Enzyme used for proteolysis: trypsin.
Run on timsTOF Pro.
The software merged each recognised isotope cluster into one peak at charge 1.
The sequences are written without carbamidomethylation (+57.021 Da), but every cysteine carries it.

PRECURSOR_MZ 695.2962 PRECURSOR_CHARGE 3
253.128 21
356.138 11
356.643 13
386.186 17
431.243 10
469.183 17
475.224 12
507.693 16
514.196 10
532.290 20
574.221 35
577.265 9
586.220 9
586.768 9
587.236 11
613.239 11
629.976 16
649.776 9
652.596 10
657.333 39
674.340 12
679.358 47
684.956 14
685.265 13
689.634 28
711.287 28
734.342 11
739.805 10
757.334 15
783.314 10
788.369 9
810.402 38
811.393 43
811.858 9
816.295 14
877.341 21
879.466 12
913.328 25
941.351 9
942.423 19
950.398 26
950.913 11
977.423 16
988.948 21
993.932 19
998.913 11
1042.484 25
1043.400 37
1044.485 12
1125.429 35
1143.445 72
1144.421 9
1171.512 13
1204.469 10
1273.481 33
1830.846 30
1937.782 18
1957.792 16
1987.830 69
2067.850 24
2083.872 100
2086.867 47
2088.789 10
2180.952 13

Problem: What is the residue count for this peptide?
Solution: Peptide length = 17 residues.

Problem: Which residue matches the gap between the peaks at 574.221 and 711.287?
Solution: gap=137.066; residue=histidine (H); residue mass=137.059

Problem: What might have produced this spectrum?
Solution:
1. PSQ(+0.98)MEHAMETMMFTFHK, probability 0.90

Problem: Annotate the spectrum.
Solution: 356.14 -> b6^2+, 386.19 -> internal TFH, 431.24 -> y3, 532.29 -> y4, 574.22 -> b5, 577.27 -> y9-H2O^2+, 679.36 -> y5, 689.63 -> prec-NH3^3+, 711.29 -> b6, 810.40 -> y6, 811.86 -> y13-NH3^2+, 950.40 -> y15^2+, 993.93 -> y16^2+, 1042.48 -> y8, 1125.43 -> b10-H2O, 1143.45 -> b10, 1171.51 -> y9, 1937.78 -> b16, 2083.87 -> prec